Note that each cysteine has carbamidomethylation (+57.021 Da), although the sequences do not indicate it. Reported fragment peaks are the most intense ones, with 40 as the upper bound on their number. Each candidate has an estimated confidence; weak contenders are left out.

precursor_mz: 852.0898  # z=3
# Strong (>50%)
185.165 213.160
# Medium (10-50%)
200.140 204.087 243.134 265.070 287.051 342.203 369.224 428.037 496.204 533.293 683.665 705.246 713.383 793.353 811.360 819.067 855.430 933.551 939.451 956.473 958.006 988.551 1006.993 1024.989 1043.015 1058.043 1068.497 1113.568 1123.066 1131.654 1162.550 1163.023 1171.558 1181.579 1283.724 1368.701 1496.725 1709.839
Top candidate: VIEEATTTNVDSILEKPT[Phospho]PTSTK
Confidence: likely
Also possible: VIEEATTTNVDSILEKPTPTS[Phospho]TK - unlikely
These differ only in where the modification sits.
Fragment assignments (first sequence): 185.165 a2, 213.160 b2, 811.360 y7, 533.293 y5, 1181.579 y10, 819.067 y22(3+), 1496.725 y13, 956.473 y17(2+), 1006.993 y18(2+), 939.451 y8, 1162.550 y21-H2O(2+), 1171.558 y21(2+), 713.383 y7-H3PO4, 243.134 internal-IE, 855.430 y15(2+), 342.203 b3, 1068.497 y9, 1709.839 y15, 958.006 y18-H3PO4(2+), 793.353 y7-H2O, 1283.724 y12-H3PO4, 1058.043 y20-H3PO4(2+)

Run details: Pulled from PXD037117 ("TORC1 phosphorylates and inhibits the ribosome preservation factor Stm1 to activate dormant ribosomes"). The study's record names Saccharomyces cerevisiae and Homo sapiens. Source instrument: Orbitrap Fusion Lumos.